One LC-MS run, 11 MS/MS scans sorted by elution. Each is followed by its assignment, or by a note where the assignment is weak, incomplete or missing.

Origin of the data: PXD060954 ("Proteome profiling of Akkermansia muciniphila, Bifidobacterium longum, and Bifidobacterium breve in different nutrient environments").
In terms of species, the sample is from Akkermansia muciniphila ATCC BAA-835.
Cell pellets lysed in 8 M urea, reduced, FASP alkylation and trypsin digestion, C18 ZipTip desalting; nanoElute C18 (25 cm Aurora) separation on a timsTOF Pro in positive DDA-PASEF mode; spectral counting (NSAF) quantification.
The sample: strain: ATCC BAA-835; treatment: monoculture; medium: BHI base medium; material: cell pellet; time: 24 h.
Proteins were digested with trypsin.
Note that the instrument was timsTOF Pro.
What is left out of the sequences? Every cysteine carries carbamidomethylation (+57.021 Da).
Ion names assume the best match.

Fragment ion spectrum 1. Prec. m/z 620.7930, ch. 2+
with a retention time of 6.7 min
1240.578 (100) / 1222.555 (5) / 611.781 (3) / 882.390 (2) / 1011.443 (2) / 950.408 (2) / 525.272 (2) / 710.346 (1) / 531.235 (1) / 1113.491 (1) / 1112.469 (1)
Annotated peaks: 525.272 is y5, 531.235 is b5, 611.781 is parent-H2O 2+, 710.346 is y7, 882.390 is y9, 950.408 is b9, 1011.443 is y10, 1112.469 is y11, 1240.578 is parent
Potential peptides:
1. KTEGDANSFSGK [fairly confident]
Modified residues: none; Stretches of unproven order: G4-D5, A6-N7, S8-F9, S10-K12

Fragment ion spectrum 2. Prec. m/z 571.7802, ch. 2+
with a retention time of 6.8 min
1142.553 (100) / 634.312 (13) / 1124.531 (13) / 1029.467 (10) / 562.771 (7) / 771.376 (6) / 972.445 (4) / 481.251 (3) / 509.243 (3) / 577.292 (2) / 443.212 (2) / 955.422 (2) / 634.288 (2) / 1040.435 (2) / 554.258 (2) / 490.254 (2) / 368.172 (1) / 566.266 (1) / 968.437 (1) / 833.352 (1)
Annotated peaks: 443.212 is y8 2+, 481.251 is a5, 490.254 is y4, 509.243 is b5, 562.771 is parent-H2O 2+, 566.266 is b6, 577.292 is y5, 634.312 is y6, 771.376 is y7, 955.422 is y9-NH3, 968.437 is b10, 972.445 is y9, 1029.467 is y10, 1142.553 is parent
Potential peptides:
1. IGSNHGSLSDR [confident]
Modified residues: none; Stretches of unproven order: L8-D10

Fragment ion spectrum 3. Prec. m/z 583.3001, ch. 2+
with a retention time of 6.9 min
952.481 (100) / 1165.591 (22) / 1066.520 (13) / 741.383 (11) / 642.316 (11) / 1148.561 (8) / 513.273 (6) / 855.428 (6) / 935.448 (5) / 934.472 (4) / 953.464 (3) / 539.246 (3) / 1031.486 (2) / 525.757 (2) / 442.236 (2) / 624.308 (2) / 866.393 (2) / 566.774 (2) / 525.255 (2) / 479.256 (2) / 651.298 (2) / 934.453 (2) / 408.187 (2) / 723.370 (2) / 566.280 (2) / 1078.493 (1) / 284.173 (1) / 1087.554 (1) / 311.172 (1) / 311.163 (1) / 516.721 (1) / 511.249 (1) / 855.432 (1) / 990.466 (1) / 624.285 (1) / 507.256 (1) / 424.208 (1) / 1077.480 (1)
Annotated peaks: 284.173 is y2, 311.172 is b3, 408.187 is b4-NH3, 442.236 is y4, 507.256 is b5-NH3, 511.249 is int(PNVEA), 513.273 is y5, 525.255 is y10-NH3 2+, 525.757 is y10-NH3 2+ M+1, 624.308 is y6-H2O, 642.316 is y6, 723.370 is y7-H2O, 741.383 is y7, 855.432 is y8, 934.472 is y9-H2O, 935.448 is y9-NH3, 952.481 is y9, 1066.520 is y10, 1165.591 is parent
Potential peptides:
1. VNPNVEAGTHK [confident]
Modified residues: none; Stretches of unproven order: G8-T9, H10-K11

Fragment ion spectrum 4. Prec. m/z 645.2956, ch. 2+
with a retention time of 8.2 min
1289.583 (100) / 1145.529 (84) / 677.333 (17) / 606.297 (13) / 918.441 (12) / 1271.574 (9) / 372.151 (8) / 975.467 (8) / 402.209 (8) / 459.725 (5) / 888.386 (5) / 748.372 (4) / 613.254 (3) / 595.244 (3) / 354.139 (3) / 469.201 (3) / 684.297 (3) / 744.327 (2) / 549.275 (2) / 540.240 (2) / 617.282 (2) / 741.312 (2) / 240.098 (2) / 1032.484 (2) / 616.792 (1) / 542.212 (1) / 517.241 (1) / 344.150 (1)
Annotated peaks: 354.139 is b5-H2O, 372.151 is b5, 459.725 is y7 2+, 616.792 is y11 2+, 918.441 is y7, 975.467 is y8, 1289.583 is parent
Potential peptides:
1. GDAAGLENCLNR [fairly confident]
Modified residues: only the fixed ones; Stretches of unproven order: D2-A4, L6-R12

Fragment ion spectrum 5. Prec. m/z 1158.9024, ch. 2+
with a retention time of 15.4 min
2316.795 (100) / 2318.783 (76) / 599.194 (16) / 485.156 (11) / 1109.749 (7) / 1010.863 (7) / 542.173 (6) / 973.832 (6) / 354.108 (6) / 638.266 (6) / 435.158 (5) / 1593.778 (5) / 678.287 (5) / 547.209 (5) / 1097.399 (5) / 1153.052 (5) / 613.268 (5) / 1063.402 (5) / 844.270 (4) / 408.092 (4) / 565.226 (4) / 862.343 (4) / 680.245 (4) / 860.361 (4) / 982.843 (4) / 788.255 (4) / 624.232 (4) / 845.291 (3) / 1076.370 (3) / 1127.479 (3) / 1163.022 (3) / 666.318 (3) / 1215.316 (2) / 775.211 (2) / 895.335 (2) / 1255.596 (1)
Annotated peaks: 354.108 is y3, 485.156 is y4, 542.173 is y5, 599.194 is y6, 680.245 is b6, 844.270 is y9, 895.335 is b9, 973.832 is b21-NH3 2+, 1010.863 is b22 2+, 1076.370 is b23 2+, 1097.399 is b11, 2316.795 is parent
Potential peptides:
1. KSCSCGSGASDMGGMGGMGGMGMM[+15.9949] [leaning]
2. KSCSCGSGASDMGGMGGMGGMGM[+15.9949]M [doubtful]

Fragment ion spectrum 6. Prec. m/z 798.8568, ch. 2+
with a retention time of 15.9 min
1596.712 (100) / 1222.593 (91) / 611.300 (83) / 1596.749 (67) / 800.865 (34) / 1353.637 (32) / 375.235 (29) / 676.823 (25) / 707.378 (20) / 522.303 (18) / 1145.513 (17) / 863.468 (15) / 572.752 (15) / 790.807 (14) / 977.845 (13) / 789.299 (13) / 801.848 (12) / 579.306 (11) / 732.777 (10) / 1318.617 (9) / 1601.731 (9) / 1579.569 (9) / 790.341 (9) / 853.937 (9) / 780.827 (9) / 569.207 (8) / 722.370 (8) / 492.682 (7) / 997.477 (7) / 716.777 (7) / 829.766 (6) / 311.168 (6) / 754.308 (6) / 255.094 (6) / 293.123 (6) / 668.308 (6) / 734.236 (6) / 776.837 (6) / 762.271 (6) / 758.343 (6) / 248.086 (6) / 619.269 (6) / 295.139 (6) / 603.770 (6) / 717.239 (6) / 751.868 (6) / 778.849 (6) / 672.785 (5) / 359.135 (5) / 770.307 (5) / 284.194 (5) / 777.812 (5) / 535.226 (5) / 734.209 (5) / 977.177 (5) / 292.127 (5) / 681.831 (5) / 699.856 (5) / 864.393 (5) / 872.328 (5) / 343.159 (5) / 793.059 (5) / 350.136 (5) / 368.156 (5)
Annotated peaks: 359.135 is int(PNM[+15.9949]), 375.235 is y3, 522.303 is y4, 569.207 is b5-H2O, 579.306 is y11-CH4SO 2+, 611.300 is y11 2+, 668.308 is y12-NH3 2+, 676.823 is y12 2+, 707.378 is y6, 734.236 is b6, 790.341 is parent-NH3 2+, 863.468 is y8, 872.328 is b8-H2O, 1596.712 is parent
Potential peptides:
1. EDMPNM[+15.9949]GVNAFTVR [fairly confident]
Modified residues: oxidation on M6; Stretches of unproven order: E1-D2, P4-M6, G7-V8, N9-A10, T12-R14

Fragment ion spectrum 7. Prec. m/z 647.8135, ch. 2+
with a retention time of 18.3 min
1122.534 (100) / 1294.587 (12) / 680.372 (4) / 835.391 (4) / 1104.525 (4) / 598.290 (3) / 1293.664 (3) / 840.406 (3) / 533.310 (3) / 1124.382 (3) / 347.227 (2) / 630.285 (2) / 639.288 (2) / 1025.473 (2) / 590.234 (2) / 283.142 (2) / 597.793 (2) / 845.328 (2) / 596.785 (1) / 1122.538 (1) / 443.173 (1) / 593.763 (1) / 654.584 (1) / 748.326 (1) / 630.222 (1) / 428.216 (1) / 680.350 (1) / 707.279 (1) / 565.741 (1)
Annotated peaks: 347.227 is y3, 533.310 is y4, 680.372 is y5, 840.406 is y6, 1025.473 is y8, 1104.525 is y9-H2O, 1122.538 is y9
Potential peptides:
1. TAPGQCFWSIK [fairly confident]
Modified residues: only the fixed ones; Stretches of unproven order: T1-A2, G4-Q5, S9-K11

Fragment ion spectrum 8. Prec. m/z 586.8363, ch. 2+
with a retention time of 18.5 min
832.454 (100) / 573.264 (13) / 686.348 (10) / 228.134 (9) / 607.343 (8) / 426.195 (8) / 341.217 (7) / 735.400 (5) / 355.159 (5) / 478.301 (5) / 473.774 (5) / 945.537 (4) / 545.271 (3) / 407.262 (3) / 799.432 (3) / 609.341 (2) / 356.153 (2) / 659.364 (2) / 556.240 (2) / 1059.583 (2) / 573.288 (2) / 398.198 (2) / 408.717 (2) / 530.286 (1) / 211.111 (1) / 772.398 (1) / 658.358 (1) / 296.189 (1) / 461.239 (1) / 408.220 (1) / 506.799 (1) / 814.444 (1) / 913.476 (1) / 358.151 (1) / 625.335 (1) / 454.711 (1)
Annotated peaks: 228.134 is b2, 341.217 is b3, 355.159 is int(PQE), 407.262 is y3, 408.220 is y7-NH3 2+, 426.195 is int(PQEA), 461.239 is int(EAFI), 478.301 is y4, 573.264 is int(PQEAF), 607.343 is y5, 686.348 is int(PQEAFI), 735.400 is y6, 814.444 is y7-H2O, 832.454 is y7, 913.476 is b8, 945.537 is y8, 1059.583 is y9
Potential peptides:
1. INIPQEAFIK [confident]
Modified residues: none; Stretches of unproven order: I9-K10

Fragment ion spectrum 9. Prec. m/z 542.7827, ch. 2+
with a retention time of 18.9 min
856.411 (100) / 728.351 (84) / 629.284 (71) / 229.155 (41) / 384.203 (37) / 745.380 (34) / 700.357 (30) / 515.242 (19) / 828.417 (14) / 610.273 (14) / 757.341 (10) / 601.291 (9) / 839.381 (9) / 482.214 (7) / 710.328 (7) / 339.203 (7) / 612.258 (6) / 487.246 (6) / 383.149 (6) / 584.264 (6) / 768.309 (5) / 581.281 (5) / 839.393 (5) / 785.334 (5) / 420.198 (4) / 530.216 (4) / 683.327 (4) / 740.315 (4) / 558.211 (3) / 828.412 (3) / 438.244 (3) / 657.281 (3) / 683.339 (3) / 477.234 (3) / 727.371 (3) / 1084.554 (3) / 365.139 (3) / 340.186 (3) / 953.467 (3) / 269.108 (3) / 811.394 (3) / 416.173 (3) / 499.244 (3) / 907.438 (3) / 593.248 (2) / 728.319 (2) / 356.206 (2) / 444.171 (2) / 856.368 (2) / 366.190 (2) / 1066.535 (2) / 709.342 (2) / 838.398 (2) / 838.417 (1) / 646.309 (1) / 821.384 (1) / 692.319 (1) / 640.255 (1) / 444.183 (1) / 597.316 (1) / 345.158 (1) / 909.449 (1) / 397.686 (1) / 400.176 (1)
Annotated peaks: 229.155 is y2, 269.108 is int(HM), 339.203 is y3-H2O, 340.186 is y3-NH3, 345.158 is int(MNV), 356.206 is a3, 366.190 is b3-H2O, 383.149 is int(HMN), 384.203 is b3, 416.173 is int(FHM), 420.198 is b7-NH3 2+, 477.234 is b8 2+, 482.214 is int(HMNV), 487.246 is a4, 515.242 is b4, 530.216 is int(FHMN), 601.291 is a5, 612.258 is b5-NH3, 629.284 is b5, 700.357 is a6, 728.351 is b6, 821.384 is y7-NH3, 828.417 is a7, 838.398 is b7-H2O, 838.417 is y7, 839.381 is b7-NH3, 856.411 is b7, 953.467 is b8, 1084.554 is parent
Potential peptides:
1. VFHMNVQPL [confident]
Modified residues: none; Stretches of unproven order: V1-F2

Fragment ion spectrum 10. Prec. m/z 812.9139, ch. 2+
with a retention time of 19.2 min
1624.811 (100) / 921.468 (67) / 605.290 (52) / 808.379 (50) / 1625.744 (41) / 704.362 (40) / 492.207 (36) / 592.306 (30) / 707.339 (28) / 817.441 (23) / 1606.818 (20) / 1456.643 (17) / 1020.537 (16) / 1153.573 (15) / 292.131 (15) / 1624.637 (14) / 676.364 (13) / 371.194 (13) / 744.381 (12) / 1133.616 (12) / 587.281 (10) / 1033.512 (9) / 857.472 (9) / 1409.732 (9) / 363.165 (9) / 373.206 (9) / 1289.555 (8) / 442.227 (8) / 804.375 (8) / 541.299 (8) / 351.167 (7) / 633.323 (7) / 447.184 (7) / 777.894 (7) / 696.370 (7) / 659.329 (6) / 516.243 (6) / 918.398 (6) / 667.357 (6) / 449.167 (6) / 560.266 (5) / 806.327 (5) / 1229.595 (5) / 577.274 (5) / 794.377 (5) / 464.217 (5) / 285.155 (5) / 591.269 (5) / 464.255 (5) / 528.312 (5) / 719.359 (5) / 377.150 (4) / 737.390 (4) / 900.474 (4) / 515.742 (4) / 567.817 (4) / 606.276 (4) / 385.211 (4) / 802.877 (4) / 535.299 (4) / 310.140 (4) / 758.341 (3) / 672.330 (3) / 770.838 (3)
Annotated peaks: 292.131 is b3, 351.167 is y3, 363.165 is b4, 371.194 is int(GAEL), 464.255 is y4, 492.207 is b5, 528.312 is y6-CH4SO, 535.299 is y5, 587.281 is b6-H2O, 592.306 is y6, 605.290 is b6, 667.357 is y13 2+, 676.364 is a7, 704.362 is b7, 707.339 is y7, 744.381 is y8-CH4SO, 808.379 is y8, 817.441 is b8, 857.472 is y9-CH4SO, 900.474 is b9-H2O, 921.468 is y9, 1020.537 is y10, 1033.512 is b10, 1133.616 is y11, 1624.811 is parent
Potential peptides:
1. AYGAELVLTDGALGM[+15.9949]K [confident]
Modified residues: oxidation on M15; Stretches of unproven order: A1-G3, G14-K16

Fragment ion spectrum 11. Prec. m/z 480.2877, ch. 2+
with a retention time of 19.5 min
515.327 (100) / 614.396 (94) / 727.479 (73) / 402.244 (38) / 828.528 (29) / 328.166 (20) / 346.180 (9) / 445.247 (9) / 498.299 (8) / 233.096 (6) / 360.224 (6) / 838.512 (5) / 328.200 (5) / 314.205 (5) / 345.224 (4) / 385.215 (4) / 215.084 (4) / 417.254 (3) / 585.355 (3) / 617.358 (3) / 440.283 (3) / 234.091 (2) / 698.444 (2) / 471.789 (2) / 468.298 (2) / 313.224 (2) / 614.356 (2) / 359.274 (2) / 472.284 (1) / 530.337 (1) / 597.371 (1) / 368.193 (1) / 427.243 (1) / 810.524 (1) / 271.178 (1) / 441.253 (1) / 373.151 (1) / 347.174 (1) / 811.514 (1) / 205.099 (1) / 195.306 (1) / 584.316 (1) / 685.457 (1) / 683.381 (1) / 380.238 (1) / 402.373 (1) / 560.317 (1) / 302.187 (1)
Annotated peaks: 205.099 is a2, 215.084 is b2-H2O, 233.096 is b2, 271.178 is y2-NH3, 314.205 is int(TLV), 328.166 is b3-H2O, 328.200 is y3-NH3, 345.224 is y3, 346.180 is b3, 385.215 is y4-NH3, 402.244 is y4, 417.254 is a4, 445.247 is b4, 498.299 is y5-NH3, 515.327 is y5, 597.371 is y6-NH3, 614.396 is y6, 727.479 is y7, 810.524 is y8-H2O, 828.528 is y8
Potential peptides:
1. MTLVLGGIR [confident]
Modified residues: none; Stretches of unproven order: G7-R9